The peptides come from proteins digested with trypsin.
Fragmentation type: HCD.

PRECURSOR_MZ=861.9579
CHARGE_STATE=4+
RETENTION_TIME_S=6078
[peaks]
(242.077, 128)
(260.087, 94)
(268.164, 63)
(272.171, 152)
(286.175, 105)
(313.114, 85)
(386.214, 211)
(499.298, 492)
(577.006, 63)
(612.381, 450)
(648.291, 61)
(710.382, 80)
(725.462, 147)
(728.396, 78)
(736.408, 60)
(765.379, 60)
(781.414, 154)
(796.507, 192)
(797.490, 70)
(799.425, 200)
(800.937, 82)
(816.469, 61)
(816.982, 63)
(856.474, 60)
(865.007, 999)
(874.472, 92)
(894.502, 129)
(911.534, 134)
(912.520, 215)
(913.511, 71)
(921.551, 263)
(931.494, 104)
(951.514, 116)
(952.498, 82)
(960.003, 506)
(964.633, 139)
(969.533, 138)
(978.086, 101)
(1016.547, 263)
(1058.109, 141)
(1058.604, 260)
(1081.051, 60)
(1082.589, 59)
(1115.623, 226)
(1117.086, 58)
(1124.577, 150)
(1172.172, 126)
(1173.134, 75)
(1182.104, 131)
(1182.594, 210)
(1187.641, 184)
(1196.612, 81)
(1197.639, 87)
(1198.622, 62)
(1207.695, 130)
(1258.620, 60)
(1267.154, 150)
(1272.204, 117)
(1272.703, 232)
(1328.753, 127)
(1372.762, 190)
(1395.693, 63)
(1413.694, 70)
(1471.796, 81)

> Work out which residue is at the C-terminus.
The residue is arginine (R).

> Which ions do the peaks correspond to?
272.171 (y2 +PR), 386.214 (y3 +N), 499.298 (y4 +I), 612.381 (y5 +L), 725.462 (y6 +L), 796.507 (y7 +A), 911.534 (y8 +D), 1058.604 (y9 +F), 1187.641 (y10 +E), 1372.762 (y12 +GK), 736.408 (y13++ +V), 800.937 (y14++ +E), 874.472 (y15++ +F), 931.494 (y16++ +N), 960.003 (y17++ +G), 1016.547 (y18++ +I), 1081.051 (y19++ +E), 1124.577 (y20++ +S), 1182.104 (y21++ +D), 1267.154 (y23++ +GL), 286.175 (b3 +LAT), 728.396 (b8), 799.425 (b9 +A), 912.520 (b10 +L), 969.533 (b11 +G), 1197.639 (b13 +LD), 1413.694 (b15 +SE), 268.164 (b3-H2O), 710.382 (b8-H2O), 781.414 (b9-H2O), 894.502 (b10-H2O), 951.514 (b11-H2O), 952.498 (b11-NH3), 1395.693 (b15-H2O), 1258.620 (b25-H2O++)

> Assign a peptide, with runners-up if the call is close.
LATLGGSQALGLDSEIGNFEVGKEFDALLINPR, probability 0.99

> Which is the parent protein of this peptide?
Guanine deaminase (Gda, Q9R111), residues 371 to 403.

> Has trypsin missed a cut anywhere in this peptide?
1, on the C-terminal side of K23.

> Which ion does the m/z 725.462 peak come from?
The annotation at m/z 725.462 is y6, which stands for the last 6 residues (LLINPR), charge 1+.

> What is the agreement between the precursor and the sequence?
With a calculated m/z of 861.9557, the error comes to +2.6 ppm.